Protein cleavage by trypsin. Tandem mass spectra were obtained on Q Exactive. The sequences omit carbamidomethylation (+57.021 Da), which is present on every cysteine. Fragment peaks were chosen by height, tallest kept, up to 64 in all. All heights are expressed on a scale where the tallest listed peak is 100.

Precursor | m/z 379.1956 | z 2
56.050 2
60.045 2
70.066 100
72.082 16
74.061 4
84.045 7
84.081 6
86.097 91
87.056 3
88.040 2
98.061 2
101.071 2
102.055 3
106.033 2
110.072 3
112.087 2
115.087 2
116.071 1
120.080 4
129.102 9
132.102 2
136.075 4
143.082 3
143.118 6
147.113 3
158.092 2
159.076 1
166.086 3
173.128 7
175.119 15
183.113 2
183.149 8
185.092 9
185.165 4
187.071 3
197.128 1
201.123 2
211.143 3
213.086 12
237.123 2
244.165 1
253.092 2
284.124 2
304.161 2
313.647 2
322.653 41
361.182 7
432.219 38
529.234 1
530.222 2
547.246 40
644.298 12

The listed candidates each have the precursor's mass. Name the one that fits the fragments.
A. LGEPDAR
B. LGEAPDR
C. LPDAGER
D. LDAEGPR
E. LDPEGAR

C, peptide LPDAGER.

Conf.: 0.99
Identified fragments:
mz,ion
70.07,imm P
86.10,imm L/I
322.65,y6^2
547.25,y5
432.22,y4
175.12,y1
213.09,internal PD
644.30,y6
185.09,internal PD-28
183.15,a2
84.05,imm E-18
361.18,y3
211.14,b2
102.06,imm E
187.07,internal DA
88.04,imm D
284.12,internal PDA
530.22,y5-17
158.09,y1-17
304.16,y2
313.65,y6-18^2
112.09,imm R-17
159.08,internal DA-28
529.23,y5-18